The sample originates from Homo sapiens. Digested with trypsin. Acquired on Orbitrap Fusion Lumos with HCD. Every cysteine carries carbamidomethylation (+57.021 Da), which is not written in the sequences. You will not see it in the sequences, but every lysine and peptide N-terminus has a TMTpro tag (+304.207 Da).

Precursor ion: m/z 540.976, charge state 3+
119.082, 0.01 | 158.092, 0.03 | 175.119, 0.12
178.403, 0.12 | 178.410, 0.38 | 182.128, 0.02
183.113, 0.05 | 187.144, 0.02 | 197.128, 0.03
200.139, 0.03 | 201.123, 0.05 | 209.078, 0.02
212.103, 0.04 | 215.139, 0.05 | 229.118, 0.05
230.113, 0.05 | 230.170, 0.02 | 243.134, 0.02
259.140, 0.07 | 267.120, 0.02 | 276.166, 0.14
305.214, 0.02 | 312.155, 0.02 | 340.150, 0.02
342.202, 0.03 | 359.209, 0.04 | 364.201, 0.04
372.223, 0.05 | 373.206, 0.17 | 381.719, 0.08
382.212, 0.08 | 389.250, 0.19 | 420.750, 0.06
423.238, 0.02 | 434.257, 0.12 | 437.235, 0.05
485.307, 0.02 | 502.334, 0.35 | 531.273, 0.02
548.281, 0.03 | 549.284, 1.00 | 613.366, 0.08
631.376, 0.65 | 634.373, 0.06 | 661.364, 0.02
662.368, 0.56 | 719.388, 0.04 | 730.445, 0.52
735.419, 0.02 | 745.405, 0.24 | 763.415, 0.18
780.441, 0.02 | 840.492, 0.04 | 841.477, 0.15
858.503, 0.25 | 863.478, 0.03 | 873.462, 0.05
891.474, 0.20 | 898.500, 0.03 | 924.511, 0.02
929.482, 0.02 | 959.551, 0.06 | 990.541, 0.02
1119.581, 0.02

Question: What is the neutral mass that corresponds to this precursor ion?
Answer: The neutral mass is 1619.906 Da, from (m/z − 1.00728) × 3.

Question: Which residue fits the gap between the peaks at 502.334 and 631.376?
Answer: A difference of 129.042 is observed; it matches glutamate (E), residue mass 129.043.

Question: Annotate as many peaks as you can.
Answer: 175.119: y1 +R, 276.166: y2 +T, 389.250: y3 +L, 502.334: y4 +L, 631.376: y5 +E, 730.445: y6 +V, 858.503: y7 +Q, 959.551: y8 +T, 434.257: b1 +E, 549.284: b2 +D, 662.368: b3 +L, 763.415: b4 +T, 891.474: b5 +Q, 990.541: b6 +V, 1119.581: b7 +E, 158.092: y1-NH3, 259.140: y2-NH3, 372.223: y3-NH3, 485.307: y4-NH3, 613.366: y5-H2O, 840.492: y7-H2O, 841.477: y7-NH3, 420.750: y7-H2O++, 531.273: b2-H2O, 745.405: b4-H2O, 873.462: b5-H2O, 634.373: a3, 735.419: a4, 863.478: a5, 187.144: LT-CO internal, 197.128: LT-H2O internal, 201.123: DL-CO internal, 212.103: TQ-H2O internal, 215.139: LT internal, 229.118: DL internal, 230.113: TQ internal, 243.134: EL internal, 342.202: VEL internal, 305.214: intact tag

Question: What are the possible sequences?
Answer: {"EDLTQVELLTR": "99%"}